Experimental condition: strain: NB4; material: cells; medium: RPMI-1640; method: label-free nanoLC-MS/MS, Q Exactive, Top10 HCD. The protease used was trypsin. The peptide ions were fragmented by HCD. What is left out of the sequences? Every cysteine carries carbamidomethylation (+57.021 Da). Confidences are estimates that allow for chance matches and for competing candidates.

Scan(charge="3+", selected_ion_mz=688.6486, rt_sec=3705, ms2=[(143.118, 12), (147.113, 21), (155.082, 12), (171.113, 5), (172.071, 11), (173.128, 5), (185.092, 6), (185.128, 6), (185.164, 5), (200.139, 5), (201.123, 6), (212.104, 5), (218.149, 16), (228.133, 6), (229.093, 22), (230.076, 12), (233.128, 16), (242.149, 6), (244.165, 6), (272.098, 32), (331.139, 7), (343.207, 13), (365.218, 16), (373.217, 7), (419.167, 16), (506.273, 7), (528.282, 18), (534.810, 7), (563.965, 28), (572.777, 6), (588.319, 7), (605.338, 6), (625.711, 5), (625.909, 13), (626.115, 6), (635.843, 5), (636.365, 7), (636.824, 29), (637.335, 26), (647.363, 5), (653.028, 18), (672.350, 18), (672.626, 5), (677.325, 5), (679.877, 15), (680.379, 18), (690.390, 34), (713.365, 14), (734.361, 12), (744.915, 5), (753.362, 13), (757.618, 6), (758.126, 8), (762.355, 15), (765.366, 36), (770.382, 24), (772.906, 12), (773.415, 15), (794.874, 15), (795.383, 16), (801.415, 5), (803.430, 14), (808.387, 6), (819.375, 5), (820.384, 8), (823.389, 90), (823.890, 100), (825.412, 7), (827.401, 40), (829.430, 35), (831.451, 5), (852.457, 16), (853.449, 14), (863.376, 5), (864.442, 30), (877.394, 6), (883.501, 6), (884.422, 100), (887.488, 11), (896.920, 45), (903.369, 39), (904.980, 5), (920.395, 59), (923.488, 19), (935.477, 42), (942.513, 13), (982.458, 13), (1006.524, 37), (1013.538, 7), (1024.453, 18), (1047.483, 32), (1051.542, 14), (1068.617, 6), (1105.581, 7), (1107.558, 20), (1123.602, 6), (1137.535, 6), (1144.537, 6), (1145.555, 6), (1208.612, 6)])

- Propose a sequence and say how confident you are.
  (+43.01)-GGNFGGRSSGPYGGGGQYFAK (firm, 99%)

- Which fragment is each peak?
  147.11: y1; 172.07: int GGG; 200.14: y2-H2O; 201.12: y2-NH3; 218.15: y2; 229.09: int GGGG; 272.10: b3; 365.22: y3; 419.17: b4; 528.28: y4; 572.78: y11++; 713.37: y6; 753.36: y7-NH3; 770.38: y7; 794.87: y16++; 795.38: y16++ iso1; 823.39: y17++; 823.89: y17++ iso1; 827.40: y8; 863.38: b9; 884.42: y9; 896.92: y18++; 903.37: b10-NH3; 920.40: b10; 982.46: y20++; 1047.48: y10; 1144.54: y11

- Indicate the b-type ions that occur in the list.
  b3, b4, b9 and b10.

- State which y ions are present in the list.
  y1, y2, y3, y4, y6, y7, y8, y9, y10, y11, y16, y17, y18 and y20.